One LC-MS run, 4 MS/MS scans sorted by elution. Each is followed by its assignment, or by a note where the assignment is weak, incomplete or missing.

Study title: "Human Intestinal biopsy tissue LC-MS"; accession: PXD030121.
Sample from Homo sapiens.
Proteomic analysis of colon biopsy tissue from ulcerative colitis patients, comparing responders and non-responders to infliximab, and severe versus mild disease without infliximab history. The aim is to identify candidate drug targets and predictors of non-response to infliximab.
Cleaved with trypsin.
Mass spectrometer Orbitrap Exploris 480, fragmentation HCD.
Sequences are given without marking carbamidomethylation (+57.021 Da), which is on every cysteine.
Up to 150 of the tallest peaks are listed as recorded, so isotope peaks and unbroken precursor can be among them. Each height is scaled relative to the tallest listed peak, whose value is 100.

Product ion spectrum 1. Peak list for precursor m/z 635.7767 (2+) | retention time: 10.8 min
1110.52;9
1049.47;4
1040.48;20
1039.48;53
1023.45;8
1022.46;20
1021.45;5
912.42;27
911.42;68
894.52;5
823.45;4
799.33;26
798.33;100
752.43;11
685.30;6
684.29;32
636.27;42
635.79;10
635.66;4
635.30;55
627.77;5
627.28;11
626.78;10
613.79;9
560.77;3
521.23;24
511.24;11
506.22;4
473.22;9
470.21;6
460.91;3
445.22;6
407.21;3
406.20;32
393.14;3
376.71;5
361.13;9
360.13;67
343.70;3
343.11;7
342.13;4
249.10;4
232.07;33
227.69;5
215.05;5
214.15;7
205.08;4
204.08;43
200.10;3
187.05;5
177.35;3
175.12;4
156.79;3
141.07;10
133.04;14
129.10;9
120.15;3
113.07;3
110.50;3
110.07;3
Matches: unidentified
Observed mass: 1269.539 Da

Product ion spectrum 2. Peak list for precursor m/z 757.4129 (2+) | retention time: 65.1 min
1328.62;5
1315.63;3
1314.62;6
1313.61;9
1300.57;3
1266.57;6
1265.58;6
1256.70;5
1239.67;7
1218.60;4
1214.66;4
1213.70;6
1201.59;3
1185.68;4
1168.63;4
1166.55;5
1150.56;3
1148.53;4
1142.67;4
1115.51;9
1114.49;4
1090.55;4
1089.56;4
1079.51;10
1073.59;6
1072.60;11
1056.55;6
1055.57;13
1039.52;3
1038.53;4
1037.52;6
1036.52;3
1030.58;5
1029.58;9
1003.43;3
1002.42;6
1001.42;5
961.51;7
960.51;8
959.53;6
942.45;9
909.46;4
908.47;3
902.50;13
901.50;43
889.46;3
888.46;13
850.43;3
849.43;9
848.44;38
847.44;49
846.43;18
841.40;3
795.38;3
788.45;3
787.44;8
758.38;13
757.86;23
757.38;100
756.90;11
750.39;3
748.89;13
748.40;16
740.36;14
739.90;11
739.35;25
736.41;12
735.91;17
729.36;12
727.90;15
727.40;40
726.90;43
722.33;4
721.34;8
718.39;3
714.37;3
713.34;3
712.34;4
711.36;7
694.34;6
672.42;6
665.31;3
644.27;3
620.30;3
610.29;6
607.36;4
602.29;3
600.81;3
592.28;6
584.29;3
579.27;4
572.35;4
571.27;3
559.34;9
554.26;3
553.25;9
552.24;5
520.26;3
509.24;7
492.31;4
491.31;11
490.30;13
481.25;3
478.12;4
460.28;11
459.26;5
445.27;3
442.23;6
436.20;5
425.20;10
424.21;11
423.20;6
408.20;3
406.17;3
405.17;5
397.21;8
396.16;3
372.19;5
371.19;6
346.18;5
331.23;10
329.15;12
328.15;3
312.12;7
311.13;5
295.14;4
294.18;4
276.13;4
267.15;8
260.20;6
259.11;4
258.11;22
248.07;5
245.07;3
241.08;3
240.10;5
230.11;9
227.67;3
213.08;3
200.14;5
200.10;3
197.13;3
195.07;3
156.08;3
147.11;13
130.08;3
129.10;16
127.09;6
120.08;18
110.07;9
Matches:
  QEALK[Carbamyl]NDLVEALK, highly likely
Error: -2.3 ppm
Observed mass: 1512.811 Da
Explained peaks: {"129.10": "y1-H2O", "130.08": "y1-NH3", "147.11": "y1", "230.11": "a2", "240.10": "b2-H2O", "241.08": "b2-NH3", "258.11": "b2", "259.11": "b2 isotope", "260.20": "y2", "311.13": "b3-H2O", "312.12": "b3-NH3", "329.15": "b3", "331.23": "y3", "424.21": "b4-H2O", "425.20": "b4-NH3", "442.23": "b4", "460.28": "y4", "559.34": "y5", "672.42": "y6", "748.40": "precursor-H2O++", "748.89": "precursor-NH3++", "787.44": "y7", "788.45": "y7 isotope", "901.50": "y8", "902.50": "y8 isotope", "1036.52": "b9-H2O", "1037.52": "b9-NH3", "1038.53": "b9-NH3 isotope", "1055.57": "y9-NH3", "1072.60": "y9", "1166.55": "b10-NH3", "1168.63": "y10-NH3", "1185.68": "y10", "1239.67": "y11-NH3", "1256.70": "y11"}

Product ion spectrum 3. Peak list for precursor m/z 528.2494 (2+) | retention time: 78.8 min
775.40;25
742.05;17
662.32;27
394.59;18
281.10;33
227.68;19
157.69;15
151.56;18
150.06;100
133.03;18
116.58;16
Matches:
  TQLTSMLMM, more likely than not
Observed mass: 1054.484 Da
Explained peaks: {"150.06": "y1", "281.10": "y2", "662.32": "b6", "775.40": "b7"}

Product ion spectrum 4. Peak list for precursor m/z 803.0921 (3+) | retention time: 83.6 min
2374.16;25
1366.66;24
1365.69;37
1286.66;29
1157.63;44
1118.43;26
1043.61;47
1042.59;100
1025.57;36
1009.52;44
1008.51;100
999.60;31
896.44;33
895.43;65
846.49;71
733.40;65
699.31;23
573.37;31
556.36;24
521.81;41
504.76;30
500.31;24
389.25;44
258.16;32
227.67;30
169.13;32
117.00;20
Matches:
  WVDPNSPVLLEDPVLCALAK[Carbamyl]K, highly likely
Error: -3.0 ppm
Observed mass: 2406.254 Da
Explained peaks: {"258.16": "a2", "389.25": "y3", "521.81": "y9++", "573.37": "y5", "699.31": "b6", "733.40": "y6", "846.49": "y7", "895.43": "b8", "1008.51": "b9", "1009.52": "b9 isotope", "1025.57": "y9-NH3", "1042.59": "y9", "1043.61": "y9 isotope", "1157.63": "y10", "1286.66": "y11", "1365.69": "b12"}